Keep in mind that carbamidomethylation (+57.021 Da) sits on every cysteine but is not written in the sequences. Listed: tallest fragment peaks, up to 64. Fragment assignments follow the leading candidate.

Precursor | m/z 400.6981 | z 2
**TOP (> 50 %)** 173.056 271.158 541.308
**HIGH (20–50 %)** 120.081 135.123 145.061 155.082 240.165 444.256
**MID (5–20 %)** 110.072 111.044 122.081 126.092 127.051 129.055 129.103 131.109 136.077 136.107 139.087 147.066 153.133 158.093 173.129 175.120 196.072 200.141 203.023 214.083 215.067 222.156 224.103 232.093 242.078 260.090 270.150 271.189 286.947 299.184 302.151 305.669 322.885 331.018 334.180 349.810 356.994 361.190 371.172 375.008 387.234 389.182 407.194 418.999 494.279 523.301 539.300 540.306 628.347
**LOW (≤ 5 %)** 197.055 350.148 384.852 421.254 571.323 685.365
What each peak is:
153.133  y1 +K[Label:13C(6)]
240.165  y2 +S
387.234  y3 +F
444.256  y4 +G
541.308  y5 +P
271.158  y5++
628.347  y6 +S
685.365  y7 +G
173.056  b2 +DG
260.090  b3 +S
135.123  y1-H2O
136.107  y1-NH3
222.156  y2-H2O
523.301  y5-H2O
305.669  y6-H2O++
334.180  y7-H2O++
242.078  b3-H2O
145.061  a2
232.093  a3
155.082  internal PG
302.151  internal PGF
389.182  internal SPGF
120.081  immonium F
Assignment: DGSPGFSK[Label:13C(6)] (very high, 99%)
PTMs: a heavy SILAC label on K8
Molecular formula: C28[13C]6H51N9O13
Theoretical neutral mass: 799.3808 Da
Matched intensity: 63%
Cleavages seen: 7 of 7
Taxon: Mus musculus
Order taken from the database: none

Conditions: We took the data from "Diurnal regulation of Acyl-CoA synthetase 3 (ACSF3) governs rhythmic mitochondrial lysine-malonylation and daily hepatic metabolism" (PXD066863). Organism(s): Mus musculus. Sample conditions: material: liver; genotype: Acsf3 knockdown (sh-Acsf3); time: 21 hour; extract: anti-malonyl-lysine antibody enrichment; spike-in: heavy SILAC liver reference mix. Digestion was done with trypsin. MS/MS on Orbitrap Exploris 480, fragmentation by HCD.